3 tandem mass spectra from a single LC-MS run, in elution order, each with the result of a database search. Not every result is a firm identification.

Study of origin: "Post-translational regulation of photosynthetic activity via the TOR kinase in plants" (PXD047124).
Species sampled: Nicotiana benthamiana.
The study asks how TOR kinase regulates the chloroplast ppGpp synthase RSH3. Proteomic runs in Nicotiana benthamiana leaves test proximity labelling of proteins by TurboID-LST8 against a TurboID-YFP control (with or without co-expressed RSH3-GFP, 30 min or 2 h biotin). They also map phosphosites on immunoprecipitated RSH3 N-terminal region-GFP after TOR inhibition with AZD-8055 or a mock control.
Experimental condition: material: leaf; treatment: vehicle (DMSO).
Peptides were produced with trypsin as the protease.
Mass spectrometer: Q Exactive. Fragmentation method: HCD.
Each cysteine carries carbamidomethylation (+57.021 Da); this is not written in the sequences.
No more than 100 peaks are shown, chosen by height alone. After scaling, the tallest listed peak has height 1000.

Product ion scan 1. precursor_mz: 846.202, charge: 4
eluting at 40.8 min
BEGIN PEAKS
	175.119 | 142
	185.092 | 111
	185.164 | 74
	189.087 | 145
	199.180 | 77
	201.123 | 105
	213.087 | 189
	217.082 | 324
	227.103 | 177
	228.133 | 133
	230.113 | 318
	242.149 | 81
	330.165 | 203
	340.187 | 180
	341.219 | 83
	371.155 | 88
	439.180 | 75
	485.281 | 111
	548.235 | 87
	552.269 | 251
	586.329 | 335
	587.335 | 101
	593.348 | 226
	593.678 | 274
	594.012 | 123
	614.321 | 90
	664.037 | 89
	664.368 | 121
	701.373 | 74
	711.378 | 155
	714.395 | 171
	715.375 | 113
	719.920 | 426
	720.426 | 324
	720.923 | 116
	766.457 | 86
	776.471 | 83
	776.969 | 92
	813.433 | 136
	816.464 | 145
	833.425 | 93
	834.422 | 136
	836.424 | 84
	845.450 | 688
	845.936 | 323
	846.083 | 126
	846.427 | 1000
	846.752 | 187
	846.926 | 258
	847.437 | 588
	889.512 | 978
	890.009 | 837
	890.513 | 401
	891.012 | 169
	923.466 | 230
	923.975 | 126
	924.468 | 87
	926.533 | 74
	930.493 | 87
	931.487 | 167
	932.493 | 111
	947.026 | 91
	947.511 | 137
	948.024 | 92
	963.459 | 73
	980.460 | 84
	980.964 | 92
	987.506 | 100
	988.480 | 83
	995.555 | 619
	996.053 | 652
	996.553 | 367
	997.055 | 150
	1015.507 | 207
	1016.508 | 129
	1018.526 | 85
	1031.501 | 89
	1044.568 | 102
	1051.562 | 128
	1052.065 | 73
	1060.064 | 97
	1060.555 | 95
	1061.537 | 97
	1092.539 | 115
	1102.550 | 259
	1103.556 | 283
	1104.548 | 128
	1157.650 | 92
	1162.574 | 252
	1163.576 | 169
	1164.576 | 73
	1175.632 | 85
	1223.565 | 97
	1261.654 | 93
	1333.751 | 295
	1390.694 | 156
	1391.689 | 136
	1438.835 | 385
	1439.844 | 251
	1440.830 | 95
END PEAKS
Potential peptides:
* SEIMSKPELFVEPDPELPLALLDQKEAGKR via the M+2 peak - 0.99
Mods: none
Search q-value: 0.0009
Peak annotations: 175.119 -> y1; 816.464 -> y7; 931.487 -> y8; 1044.568 -> y9; 1157.650 -> y10; 1438.835 -> y13; 719.920 -> y13^2; 776.471 -> y14^2; 889.512 -> y16^2; 593.348 -> y16^3; 947.026 -> y17^2; 995.555 -> y18^2; 664.037 -> y18^3; 1060.064 -> y19^2; 217.082 -> b2; 330.165 -> b3; 548.235 -> b5; 1015.507 -> b9; 1162.574 -> b10; 1261.654 -> b11; 1390.694 -> b12; 1051.562 -> y19-NH3^2; 1103.556 -> b20-NH3^2; 189.087 -> a2; 185.092 -> PD-CO internal; 213.087 -> PD internal; 227.103 -> PE internal; 340.187 -> PEL internal; 439.180 -> EPDP internal; 552.269 -> PDPEL internal; 593.678 -> y16^3 13C; 594.012 -> y16^3 13C2; 664.368 -> y18^3 13C; 720.426 -> y13^2 13C; 720.923 -> y13^2 13C2; 776.969 -> y14^2 13C; 890.009 -> y16^2 13C; 890.513 -> y16^2 13C2; 891.012 -> y16^2 13C3; 932.493 -> y8 13C; 996.053 -> y18^2 13C; 996.553 -> y18^2 13C2; 997.055 -> y18^2 13C3; 1016.508 -> b9 13C; 1052.065 -> y19-NH3^2 13C; 1163.576 -> b10 13C; 1164.576 -> b10 13C2; 1391.689 -> b12 13C; 1439.844 -> y13 13C

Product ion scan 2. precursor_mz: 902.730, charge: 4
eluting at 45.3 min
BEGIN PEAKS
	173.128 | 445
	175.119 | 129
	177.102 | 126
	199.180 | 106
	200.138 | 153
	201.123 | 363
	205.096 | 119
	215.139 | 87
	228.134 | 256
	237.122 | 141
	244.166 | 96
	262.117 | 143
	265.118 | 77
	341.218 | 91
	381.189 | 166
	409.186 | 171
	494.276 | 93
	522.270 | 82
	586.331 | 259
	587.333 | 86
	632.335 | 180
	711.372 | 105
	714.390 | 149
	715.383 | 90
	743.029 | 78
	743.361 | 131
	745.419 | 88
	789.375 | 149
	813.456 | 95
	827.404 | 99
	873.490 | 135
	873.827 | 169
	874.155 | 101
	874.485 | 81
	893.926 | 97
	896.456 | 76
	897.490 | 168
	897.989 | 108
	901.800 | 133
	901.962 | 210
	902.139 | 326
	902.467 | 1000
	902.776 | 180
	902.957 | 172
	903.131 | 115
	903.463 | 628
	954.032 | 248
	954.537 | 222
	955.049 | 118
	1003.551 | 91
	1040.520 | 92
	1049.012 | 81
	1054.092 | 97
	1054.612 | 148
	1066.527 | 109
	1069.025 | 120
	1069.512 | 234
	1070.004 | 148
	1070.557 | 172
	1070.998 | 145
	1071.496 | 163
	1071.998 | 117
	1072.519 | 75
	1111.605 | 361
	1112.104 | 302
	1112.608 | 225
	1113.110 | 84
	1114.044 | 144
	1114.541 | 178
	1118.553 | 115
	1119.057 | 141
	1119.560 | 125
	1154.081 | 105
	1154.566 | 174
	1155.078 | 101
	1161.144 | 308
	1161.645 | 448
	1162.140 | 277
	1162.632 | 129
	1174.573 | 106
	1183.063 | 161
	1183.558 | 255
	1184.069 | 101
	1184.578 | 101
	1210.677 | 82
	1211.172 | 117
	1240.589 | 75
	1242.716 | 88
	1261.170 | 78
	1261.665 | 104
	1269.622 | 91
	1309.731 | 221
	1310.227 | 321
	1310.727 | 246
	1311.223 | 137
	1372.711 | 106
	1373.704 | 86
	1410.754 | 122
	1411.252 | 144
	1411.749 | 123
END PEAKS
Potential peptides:
* GFGFITYSDPTVVDTVIAETHIINDKQVEIKR via the M+2 peak - 0.90
Mods: none
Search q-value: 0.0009
Peak annotations: 175.119 -> y1; 1242.716 -> y10; 897.490 -> y15^2; 954.032 -> y16^2; 1054.092 -> y18^2; 1111.605 -> y19^2; 1161.144 -> y20^2; 1210.677 -> y21^2; 1309.731 -> y23^2; 873.490 -> y23^3; 1410.754 -> y25^2; 205.096 -> b2; 262.117 -> b3; 409.186 -> b4; 522.270 -> b5; 200.138 -> y3-NH3^2; 177.102 -> a2; 381.189 -> a4; 494.276 -> a5; 341.218 -> IIN internal; 873.827 -> y23^3 13C; 874.155 -> y23^3 13C2; 874.485 -> y23^3 13C3; 897.989 -> y15^2 13C; 954.537 -> y16^2 13C; 1112.104 -> y19^2 13C; 1112.608 -> y19^2 13C2; 1113.110 -> y19^2 13C3; 1161.645 -> y20^2 13C; 1162.140 -> y20^2 13C2; 1162.632 -> y20^2 13C3; 1211.172 -> y21^2 13C; 1310.227 -> y23^2 13C; 1310.727 -> y23^2 13C2; 1311.223 -> y23^2 13C3; 1411.252 -> y25^2 13C; 1411.749 -> y25^2 13C2

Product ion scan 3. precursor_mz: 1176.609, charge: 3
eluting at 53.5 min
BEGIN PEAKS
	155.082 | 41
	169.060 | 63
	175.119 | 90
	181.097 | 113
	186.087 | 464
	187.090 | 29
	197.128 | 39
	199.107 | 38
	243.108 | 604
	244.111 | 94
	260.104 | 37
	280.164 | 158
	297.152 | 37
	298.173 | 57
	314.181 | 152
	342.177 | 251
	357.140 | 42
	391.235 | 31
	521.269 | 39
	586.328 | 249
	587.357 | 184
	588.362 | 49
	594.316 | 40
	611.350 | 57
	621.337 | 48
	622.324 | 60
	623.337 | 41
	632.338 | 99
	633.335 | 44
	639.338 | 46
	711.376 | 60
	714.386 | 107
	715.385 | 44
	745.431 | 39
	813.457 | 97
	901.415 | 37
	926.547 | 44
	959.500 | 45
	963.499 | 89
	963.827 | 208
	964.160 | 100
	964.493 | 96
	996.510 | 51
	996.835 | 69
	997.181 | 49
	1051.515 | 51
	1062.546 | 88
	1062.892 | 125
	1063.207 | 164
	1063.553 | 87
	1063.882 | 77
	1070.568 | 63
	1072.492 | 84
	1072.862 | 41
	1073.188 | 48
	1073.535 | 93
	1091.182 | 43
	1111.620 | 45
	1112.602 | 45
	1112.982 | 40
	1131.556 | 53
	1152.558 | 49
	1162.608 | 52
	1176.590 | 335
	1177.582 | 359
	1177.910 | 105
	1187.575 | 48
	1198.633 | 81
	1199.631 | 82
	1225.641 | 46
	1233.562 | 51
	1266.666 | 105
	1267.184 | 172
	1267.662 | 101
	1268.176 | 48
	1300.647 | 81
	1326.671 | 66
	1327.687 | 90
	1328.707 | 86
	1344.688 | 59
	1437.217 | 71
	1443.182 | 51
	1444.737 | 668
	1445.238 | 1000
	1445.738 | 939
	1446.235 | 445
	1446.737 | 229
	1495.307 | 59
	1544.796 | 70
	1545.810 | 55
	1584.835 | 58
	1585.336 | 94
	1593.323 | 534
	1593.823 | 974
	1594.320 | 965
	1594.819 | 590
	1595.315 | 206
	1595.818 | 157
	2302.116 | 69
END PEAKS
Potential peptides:
* NAGVPTVPGSDGLLQSTEEGVRLAEEIGYPVMIK via the M+1 peak - 0.60
Peak annotations: 391.235 -> y3; 587.357 -> y5; 1266.666 -> y23^2; 1444.737 -> y27^2; 1544.796 -> y29^2; 1593.323 -> y30^2; 186.087 -> b2; 243.108 -> b3; 342.177 -> b4; 169.060 -> b2-NH3; 621.337 -> b7-H2O; 622.324 -> b7-NH3; 314.181 -> a4; 155.082 -> PG internal; 181.097 -> PT-H2O internal; 197.128 -> VP internal; 199.107 -> PT internal; 280.164 -> VPT-H2O internal; 298.173 -> VPT internal; 357.140 -> PGSD internal; 187.090 -> b2 13C; 244.111 -> b3 13C; 588.362 -> y5 13C; 1445.238 -> y27^2 13C; 1445.738 -> y27^2 13C2; 1446.235 -> y27^2 13C3; 1593.823 -> y30^2 13C; 1594.320 -> y30^2 13C2; 1594.819 -> y30^2 13C3